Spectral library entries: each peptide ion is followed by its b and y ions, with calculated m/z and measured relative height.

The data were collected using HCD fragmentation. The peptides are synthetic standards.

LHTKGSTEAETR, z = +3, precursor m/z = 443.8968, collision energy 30
175.119(8) <y_1>, 251.150(71) <b_2>, 276.167(70) <y_2>, 405.209(44) <y_3>,
476.246(100) <y_4>, 489.746(8) <y_9 2+>, 540.270(60) <y_10 2+>, 605.289(48) <y_5>,
608.799(41) <y_11 2+>, 706.337(8) <y_6>, 850.390(47) <y_8>

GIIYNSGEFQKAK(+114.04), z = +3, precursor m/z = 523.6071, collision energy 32
171.113(75) <b_2>, 261.156(57) <y_1>, 284.197(38) <b_3>, 332.193(35) <y_2>,
368.211(10) <y_5 2+>, 460.288(87) <y_3>, 504.759(22) <y_8 2+>, 561.781(12) <y_9 2+>,
588.346(42) <y_4>, 643.312(30) <y_10 2+>, 699.854(10) <y_11 2+>, 735.415(96) <y_5>,
864.457(33) <y_6>, 921.479(74) <y_7>, 1008.511(100) <y_8>, 1122.554(44) <y_9>,
1285.617(7) <y_10>

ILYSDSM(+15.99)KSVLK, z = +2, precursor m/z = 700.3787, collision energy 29
147.113(16) <y_1>, 227.175(62) <b_2>, 260.197(13) <y_2>, 359.265(3) <y_3>,
390.239(6) <b_3>, 404.733(2) <y_7 2+>, 446.297(7) <y_4>, 462.247(4) <y_8 2+>,
477.271(2) <b_4>, 505.763(12) <y_9 2+>, 521.250(2) <b_9 2+>, 574.392(4) <y_5>,
587.295(100) <y_10 2+>, 592.298(2) <b_5>, 643.837(45) <y_11 2+>, 721.428(4) <y_6>,
808.460(13) <y_7>, 923.487(16) <y_8>, 1010.519(45) <y_9>, 1041.492(3) <b_9>,
1140.561(11) <b_10>, 1173.582(82) <y_10>, 1253.645(5) <b_11>, 1286.666(7) <y_11>

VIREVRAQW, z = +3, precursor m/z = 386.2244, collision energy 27
205.097(18) <y_1>, 213.160(3) <b_2>, 377.240(24) <b_6 2+>, 412.759(12) <b_7 2+>,
472.757(16) <y_7 2+>, 476.788(100) <b_8 2+>, 498.303(13) <b_4>, 529.299(46) <y_8 2+>,
560.294(1) <y_4>

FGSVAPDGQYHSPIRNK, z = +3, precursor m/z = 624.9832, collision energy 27
147.113(4) <y_1>, 205.097(12) <b_2>, 261.156(1) <y_2>, 292.129(11) <b_3>,
391.198(2) <b_4>, 417.257(1) <y_3>, 462.235(3) <b_5>, 600.318(16) <y_10 2+>,
627.394(4) <y_5>, 657.831(5) <y_11 2+>, 706.357(100) <y_12 2+>, 714.426(4) <y_6>,
741.876(76) <y_13 2+>, 791.410(14) <y_14 2+>, 834.926(17) <y_15 2+>, 851.485(2) <y_7>,
863.437(23) <y_16 2+>, 1014.548(1) <y_8>

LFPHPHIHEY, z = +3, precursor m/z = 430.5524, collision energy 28
182.081(7) <y_1>, 261.160(12) <b_2>, 311.124(2) <y_2>, 398.193(10) <y_6 2+>,
421.737(1) <b_7 2+>, 448.183(20) <y_3>, 466.722(27) <y_7 2+>, 515.249(63) <y_8 2+>,
561.267(9) <y_4>, 588.783(11) <y_9 2+>, 698.326(8) <y_5>, 729.383(2) <b_6>,
795.378(100) <y_6>, 932.437(3) <y_7>

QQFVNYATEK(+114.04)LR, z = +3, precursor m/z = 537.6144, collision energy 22
175.119(12) <y_1>, 257.124(5) <b_2>, 288.203(14) <y_2>, 330.195(4) <y_4 2+>,
380.719(41) <y_5 2+>, 416.238(18) <y_6 2+>, 497.769(21) <y_7 2+>, 530.341(22) <y_3>,
554.791(61) <y_8 2+>, 604.325(33) <y_9 2+>, 617.304(30) <b_5>, 659.383(36) <y_4>,
677.859(77) <y_10 2+>, 760.431(100) <y_5>, 780.367(30) <b_6>, 831.468(23) <y_6>,
851.405(9) <b_7>, 994.532(5) <y_7>

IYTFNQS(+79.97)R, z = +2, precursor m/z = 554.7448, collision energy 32
175.119(24) <y_1>, 277.155(62) <b_2>, 342.117(4) <y_2>, 378.202(13) <b_3>,
584.219(23) <y_4>, 731.287(35) <y_5>, 832.335(100) <y_6>, 995.398(28) <y_7>

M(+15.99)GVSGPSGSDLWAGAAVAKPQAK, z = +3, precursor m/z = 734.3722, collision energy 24
205.064(15) <b_2>, 304.133(43) <b_3>, 391.165(8) <b_4>, 443.261(7) <y_4>,
448.186(5) <b_5>, 470.782(1) <y_10 2+>, 506.301(3) <y_11 2+>, 571.356(3) <y_5>,
642.393(5) <y_6>, 741.462(5) <y_7>, 756.912(1) <y_15 2+>, 785.423(7) <y_16 2+>,
812.499(4) <y_8>, 828.939(3) <y_17 2+>, 877.465(35) <y_18 2+>, 883.536(1) <y_9>,
905.976(36) <y_19 2+>, 940.557(5) <y_10>, 949.492(100) <y_20 2+>, 999.026(5) <y_21 2+>,
1004.435(4) <b_11>, 1011.595(4) <y_11>, 1027.537(5) <y_22 2+>

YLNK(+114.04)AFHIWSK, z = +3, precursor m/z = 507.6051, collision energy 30
147.113(15) <y_1>, 234.145(27) <y_2>, 277.155(22) <b_2>, 335.687(8) <y_5 2+>,
391.198(3) <b_3>, 409.221(4) <y_6 2+>, 420.224(34) <y_3>, 444.740(6) <y_7 2+>,
494.754(3) <b_7 2+>, 533.308(20) <y_4>, 551.296(1) <b_8 2+>, 565.809(36) <y_8 2+>,
622.830(100) <y_9 2+>, 633.336(2) <b_4>, 670.367(21) <y_5>, 679.372(45) <y_10 2+>,
687.851(1) <b_10 2+>, 704.373(9) <b_5>, 817.436(19) <y_6>, 851.441(1) <b_6>,
888.473(28) <y_7>, 1130.611(3) <y_8>

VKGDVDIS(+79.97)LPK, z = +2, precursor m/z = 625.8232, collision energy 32
147.113(19) <y_1>, 228.171(53) <b_2>, 244.166(100) <y_2>, 285.192(6) <b_3>,
357.250(13) <y_3>, 400.219(21) <b_4>, 499.287(5) <b_5>, 524.248(7) <y_4>,
576.289(15) <y_10 2+>, 614.314(13) <b_6>, 637.332(4) <y_5>, 727.398(4) <b_7>,
1023.476(34) <y_9>